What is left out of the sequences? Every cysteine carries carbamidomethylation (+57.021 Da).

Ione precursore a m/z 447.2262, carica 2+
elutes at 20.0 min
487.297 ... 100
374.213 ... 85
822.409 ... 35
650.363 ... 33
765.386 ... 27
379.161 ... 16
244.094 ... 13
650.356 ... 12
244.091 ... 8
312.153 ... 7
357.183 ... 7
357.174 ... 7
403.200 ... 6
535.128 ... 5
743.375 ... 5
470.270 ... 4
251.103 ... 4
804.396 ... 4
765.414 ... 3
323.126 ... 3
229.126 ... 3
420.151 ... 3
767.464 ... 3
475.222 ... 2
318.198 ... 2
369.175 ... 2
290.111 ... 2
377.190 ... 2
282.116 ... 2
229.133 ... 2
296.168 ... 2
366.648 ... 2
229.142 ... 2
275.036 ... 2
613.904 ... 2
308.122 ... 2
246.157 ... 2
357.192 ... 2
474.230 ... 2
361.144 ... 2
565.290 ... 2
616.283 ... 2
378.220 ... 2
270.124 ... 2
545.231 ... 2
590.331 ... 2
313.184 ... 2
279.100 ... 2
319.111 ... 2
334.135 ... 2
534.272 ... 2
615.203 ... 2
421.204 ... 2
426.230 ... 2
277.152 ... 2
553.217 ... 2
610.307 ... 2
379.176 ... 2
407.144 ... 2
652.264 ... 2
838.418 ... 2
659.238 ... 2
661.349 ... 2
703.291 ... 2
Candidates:
1. AGDYLGAAR - 99%
Modifications: none; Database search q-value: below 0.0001; Specificity: one end was not made by the enzyme
Explained peaks: y5 = 487.297 | y4 = 374.213 | y8 = 822.409 | y6 = 650.363 | y7 = 765.386 | b3 = 244.094 | y8-NH3^2 = 403.200 | y5-NH3 = 470.270 | y8-H2O = 804.396 | y2-NH3 = 229.133 | y2 = 246.157 | y4-NH3 = 357.192 | internal LGAA = 313.184 | internal YL = 277.152

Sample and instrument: Organism of origin: Caulobacter vibrioides NA1000. Sample conditions: strain: NA1000; medium: PYE. Protease for the digest: trypsin. The instrument was timsTOF Pro.